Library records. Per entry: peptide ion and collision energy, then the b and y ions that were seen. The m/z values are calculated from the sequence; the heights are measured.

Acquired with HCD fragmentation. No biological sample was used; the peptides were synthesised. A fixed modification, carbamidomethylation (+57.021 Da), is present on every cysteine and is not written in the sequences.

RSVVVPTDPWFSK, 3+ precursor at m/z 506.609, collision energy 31
[
m=147.113 h=4 y1
m=221.642 h=1 b4^2
m=234.145 h=6 y2
m=332.676 h=9 y5^2
m=343.209 h=16 b3
m=381.213 h=10 y3
m=442.277 h=100 b4
m=489.240 h=26 y8^2
m=541.346 h=78 b5
m=567.293 h=5 y4
m=588.308 h=9 y10^2
m=664.345 h=50 y5
m=779.372 h=10 y6
m=854.473 h=4 b8
m=880.420 h=10 y7
m=977.473 h=20 y8
]

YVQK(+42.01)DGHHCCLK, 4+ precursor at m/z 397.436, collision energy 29
[
m=147.113 h=45 y1
m=260.197 h=14 y2
m=263.139 h=19 b2
m=285.464 h=3 y6^3
m=304.471 h=9 y7^3
m=359.162 h=60 y5^2
m=391.198 h=10 b3
m=399.515 h=9 y9^3
m=420.228 h=16 y3
m=427.692 h=22 y6^2
m=442.201 h=5 y10^3
m=456.202 h=59 y7^2
m=475.224 h=5 y11^3
m=513.716 h=100 y8^2
m=580.258 h=59 y4
m=598.769 h=78 y9^2
m=662.798 h=15 y10^2
m=717.317 h=59 y5
m=854.376 h=3 y6
m=911.397 h=8 y7
m=1026.424 h=9 y8
]

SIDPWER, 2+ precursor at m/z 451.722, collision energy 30
[
m=175.119 h=7 y1
m=201.123 h=17 b2
m=294.150 h=15 y4^2
m=304.162 h=3 y2
m=316.150 h=6 b3
m=351.664 h=3 y5^2
m=490.241 h=8 y3
m=587.294 h=100 y4
m=702.321 h=40 y5
]

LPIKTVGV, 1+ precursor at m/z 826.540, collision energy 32
[
m=211.144 h=100 b2
m=324.228 h=57 b3
m=452.323 h=90 b4
m=503.319 h=83 y5
m=553.371 h=80 b5
m=616.403 h=10 y6
m=652.439 h=89 b6
m=709.461 h=32 b7
m=713.456 h=28 y7
]

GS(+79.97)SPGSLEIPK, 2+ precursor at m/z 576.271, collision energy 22
[
m=147.113 h=3 y1
m=225.027 h=2 b2
m=244.166 h=59 y2
m=312.059 h=2 b3
m=357.250 h=11 y3
m=420.745 h=100 y8^2
m=464.261 h=15 y9^2
m=486.292 h=7 y4
m=599.376 h=6 y5
m=686.408 h=6 y6
m=743.430 h=14 y7
m=840.483 h=87 y8
m=908.376 h=3 b9
m=927.515 h=4 y9
]

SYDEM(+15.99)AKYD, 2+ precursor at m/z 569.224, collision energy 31
[
m=134.045 h=18 y1
m=251.103 h=45 b2
m=297.108 h=35 y2
m=366.130 h=25 b3
m=425.203 h=40 y3
m=495.172 h=10 b4
m=496.240 h=28 y4
m=525.708 h=7 y8^2
m=642.208 h=6 b5
m=643.276 h=22 y5
m=772.318 h=28 y6
m=841.340 h=7 b7
m=887.345 h=100 y7
]

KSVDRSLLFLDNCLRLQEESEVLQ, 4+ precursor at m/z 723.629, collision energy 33
[
m=147.076 h=100 y1
m=260.160 h=37 y2
m=393.727 h=2 b7^2
m=430.230 h=2 b4
m=450.269 h=5 b8^2
m=523.803 h=9 b9^2
m=580.345 h=10 b10^2
m=637.859 h=10 b11^2
m=687.042 h=3 b17^3
m=694.880 h=2 b12^2
m=730.056 h=9 b18^3
m=752.377 h=2 y12^2
m=773.070 h=12 b19^3
m=774.896 h=2 b13^2
m=786.447 h=2 b7
m=802.081 h=7 b20^3
m=831.438 h=2 b14^2
m=845.095 h=5 b21^3
m=899.531 h=3 b8
m=909.488 h=3 b15^2
m=966.030 h=3 b16^2
m=1030.059 h=5 b17^2
m=1046.599 h=3 b9
m=1094.581 h=4 b18^2
m=1159.102 h=6 b19^2
m=1202.618 h=4 b20^2
m=1267.139 h=23 b21^2
m=1274.710 h=3 b11
m=1316.674 h=4 b22^2
]

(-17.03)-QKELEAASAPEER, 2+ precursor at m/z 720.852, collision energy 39
[
m=175.119 h=62 y1
m=240.134 h=92 b2
m=304.162 h=71 y2
m=369.177 h=99 b3
m=433.204 h=4 y3
m=482.261 h=23 b4
m=530.257 h=56 y4
m=601.294 h=29 y5
m=611.304 h=5 b5
m=682.341 h=2 b6
m=688.326 h=59 y6
m=753.378 h=1 b7
m=759.363 h=69 y7
m=830.400 h=100 y8
m=959.443 h=58 y9
m=1072.527 h=23 y10
m=1201.570 h=9 y11
]

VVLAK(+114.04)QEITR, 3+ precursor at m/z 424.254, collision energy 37
[
m=175.119 h=59 y1
m=199.144 h=27 b2
m=276.167 h=34 y2
m=389.251 h=63 y3
m=444.749 h=11 y6^2
m=518.293 h=63 y4
m=646.352 h=100 y5
m=888.490 h=32 y6
m=959.527 h=44 y7
]

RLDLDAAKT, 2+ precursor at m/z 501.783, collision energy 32
[
m=120.066 h=3 y1
m=248.160 h=15 y2
m=270.192 h=1 b2
m=307.169 h=1 b5^2
m=319.198 h=2 y3
m=385.219 h=10 b3
m=390.235 h=3 y4
m=498.303 h=3 b4
m=613.330 h=53 b5
m=684.367 h=48 b6
m=755.405 h=100 b7
m=883.500 h=6 b8
]